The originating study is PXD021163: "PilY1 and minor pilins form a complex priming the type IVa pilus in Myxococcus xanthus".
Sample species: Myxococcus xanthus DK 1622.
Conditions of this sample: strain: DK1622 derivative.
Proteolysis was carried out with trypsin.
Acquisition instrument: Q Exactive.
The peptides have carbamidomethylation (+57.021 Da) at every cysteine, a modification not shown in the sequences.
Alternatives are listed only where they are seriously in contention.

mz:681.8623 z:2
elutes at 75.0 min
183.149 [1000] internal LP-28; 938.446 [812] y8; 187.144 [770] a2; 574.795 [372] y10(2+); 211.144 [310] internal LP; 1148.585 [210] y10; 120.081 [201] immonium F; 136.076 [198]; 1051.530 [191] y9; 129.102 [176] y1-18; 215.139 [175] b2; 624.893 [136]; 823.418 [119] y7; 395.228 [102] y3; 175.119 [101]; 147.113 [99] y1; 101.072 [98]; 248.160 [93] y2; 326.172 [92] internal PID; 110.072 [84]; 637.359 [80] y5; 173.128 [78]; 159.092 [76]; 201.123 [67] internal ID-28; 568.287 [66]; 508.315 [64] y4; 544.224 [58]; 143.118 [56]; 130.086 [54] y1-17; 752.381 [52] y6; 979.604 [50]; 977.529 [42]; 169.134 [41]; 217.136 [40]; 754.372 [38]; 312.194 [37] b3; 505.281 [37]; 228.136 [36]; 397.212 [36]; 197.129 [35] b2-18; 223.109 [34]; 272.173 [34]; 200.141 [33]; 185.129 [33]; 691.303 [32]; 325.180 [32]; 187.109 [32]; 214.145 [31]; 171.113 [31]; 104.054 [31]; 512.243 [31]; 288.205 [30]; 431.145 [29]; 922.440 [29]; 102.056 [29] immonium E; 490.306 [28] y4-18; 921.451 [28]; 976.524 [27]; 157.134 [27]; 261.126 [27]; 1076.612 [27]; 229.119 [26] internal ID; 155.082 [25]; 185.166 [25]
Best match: TLPIDADELFTK (confident)
Modifications: none | Molecular formula: C62H99N13O21 | Calculated mass: 1361.7078 Da | Precursor error: +1.6 ppm | Bonds covered: 10 of 11 | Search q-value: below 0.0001 | Measured neutral mass: 1361.710 Da